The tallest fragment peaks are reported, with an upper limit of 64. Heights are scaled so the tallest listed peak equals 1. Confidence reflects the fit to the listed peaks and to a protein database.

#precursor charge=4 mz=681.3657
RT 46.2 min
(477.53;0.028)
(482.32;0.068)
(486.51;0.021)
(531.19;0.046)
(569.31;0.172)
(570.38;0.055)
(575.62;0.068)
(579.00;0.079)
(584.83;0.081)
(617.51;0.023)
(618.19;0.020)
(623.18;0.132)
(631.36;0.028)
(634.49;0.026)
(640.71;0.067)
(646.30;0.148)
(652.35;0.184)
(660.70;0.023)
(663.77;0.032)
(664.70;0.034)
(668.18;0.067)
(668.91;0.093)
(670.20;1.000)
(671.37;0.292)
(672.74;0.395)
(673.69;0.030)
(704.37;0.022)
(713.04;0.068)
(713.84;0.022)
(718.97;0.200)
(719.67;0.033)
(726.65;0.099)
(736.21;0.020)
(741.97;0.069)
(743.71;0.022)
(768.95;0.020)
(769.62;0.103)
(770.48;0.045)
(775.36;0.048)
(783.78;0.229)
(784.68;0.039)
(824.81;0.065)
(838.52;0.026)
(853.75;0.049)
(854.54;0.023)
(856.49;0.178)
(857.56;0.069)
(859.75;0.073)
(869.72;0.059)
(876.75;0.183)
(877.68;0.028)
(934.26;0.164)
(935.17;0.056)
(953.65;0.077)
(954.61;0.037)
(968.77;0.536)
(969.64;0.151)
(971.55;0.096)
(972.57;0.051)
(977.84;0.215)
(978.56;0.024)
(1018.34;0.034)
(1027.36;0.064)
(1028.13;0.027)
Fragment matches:
m/z 482.32: y4
m/z 569.31: y5 +S
m/z 670.20: y6 +T
m/z 856.49: y8 +SV
m/z 971.55: y9 +D
m/z 668.91: b13^2
m/z 726.65: b14^2 +D
m/z 783.78: b15^2 +N
m/z 876.75: b16^2 +W
m/z 584.83: b16^3
m/z 934.26: b17^2 +D
m/z 623.18: b17^3
m/z 977.84: b18^2 +S
m/z 718.97: b20^3 +VT
m/z 968.77: b18-H2O^2
m/z 652.35: y6-H2O or b18^3
m/z 570.38: y5 13C
m/z 671.37: y6 13C
m/z 857.56: y8 13C
m/z 972.57: y9 13C
Proposed sequence: GSALGKQLNLKLLDNWDSVTSTFSK (0.90)
PTMs: none | Chemical formula: C121H196N32O39 | Calculated mass: 2721.4337 Da | Error: -0.0 ppm | Share of listed intensity explained: 63% | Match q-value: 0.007 | Protein match: Apolipoprotein A-I (APOA1, P02647) | Protein positions: 59-83 | Organism: Homo sapiens | Precursor neutral mass: 2721.434 Da | Cleavage: one end was not made by the enzyme | Residues the ladder does not order: G1-L13, T22-K25

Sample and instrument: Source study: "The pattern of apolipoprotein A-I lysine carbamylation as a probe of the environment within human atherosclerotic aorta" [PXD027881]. Taxonomy: Homo sapiens. The enzyme used for digestion was Glu-C. Spectra from Orbitrap Fusion Lumos, fragmentation method CID. Fragment tolerance: 0.5 m/z.